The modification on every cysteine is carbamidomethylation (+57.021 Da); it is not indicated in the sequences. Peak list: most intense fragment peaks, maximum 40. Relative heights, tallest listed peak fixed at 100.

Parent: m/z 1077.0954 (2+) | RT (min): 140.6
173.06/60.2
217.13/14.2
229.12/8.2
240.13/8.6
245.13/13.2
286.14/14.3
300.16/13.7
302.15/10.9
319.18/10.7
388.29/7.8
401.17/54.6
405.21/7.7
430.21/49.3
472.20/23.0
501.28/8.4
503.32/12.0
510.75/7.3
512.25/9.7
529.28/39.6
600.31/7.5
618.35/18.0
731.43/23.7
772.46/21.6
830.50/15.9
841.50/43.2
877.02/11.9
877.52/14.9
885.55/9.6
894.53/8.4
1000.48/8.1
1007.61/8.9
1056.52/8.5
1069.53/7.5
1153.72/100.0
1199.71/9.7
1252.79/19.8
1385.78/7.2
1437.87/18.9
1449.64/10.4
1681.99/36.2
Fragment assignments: y3 +KIK (388.29), y4 +D (503.32), y5 +D (618.35), y6 +I (731.43), y7 +V (830.50), y10 +PLL (1153.72), y11 +V (1252.79), y13 +GQ (1437.87), y15 +PF (1681.99), y15(2+) (841.50), y16(2+) +A (877.02), b1 +[+43.0058]-E (173.06), b2 +I (286.14), b3 +D (401.17), b4 +A (472.20), b9 (1000.48), PF-28 internal (217.13), ID internal (229.12), PF internal (245.13), IDA internal (300.16), PFG internal (302.15), PFGQ internal (430.21), PFGQV internal (529.28), y16(2+) isotope (877.52)
Top hit: [+43.0058]-EIDAPFGQVPLLVIDDKIK, probability 90%
Calculated monoisotopic mass: 2152.1780 Da; Share of listed intensity explained: 81%; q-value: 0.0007; Protein: Glutathione transferase (NEMVEDRAFT_v1g179696, A7RMA1); Location: 45-63; Protein's organism: Nematostella vectensis; Neutral mass: 2152.176 Da; Order not shown by the fragments: P5-F6, G7-Q8, P10-L12, K17-K19

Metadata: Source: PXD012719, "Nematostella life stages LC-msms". Origin (species): Nematostella vectensis. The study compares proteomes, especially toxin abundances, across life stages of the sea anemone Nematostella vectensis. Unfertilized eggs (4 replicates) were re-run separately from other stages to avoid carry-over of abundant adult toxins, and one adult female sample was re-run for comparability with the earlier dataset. Proteolysis was carried out with trypsin. The instrument was Q Exactive, and the fragmentation method was HCD.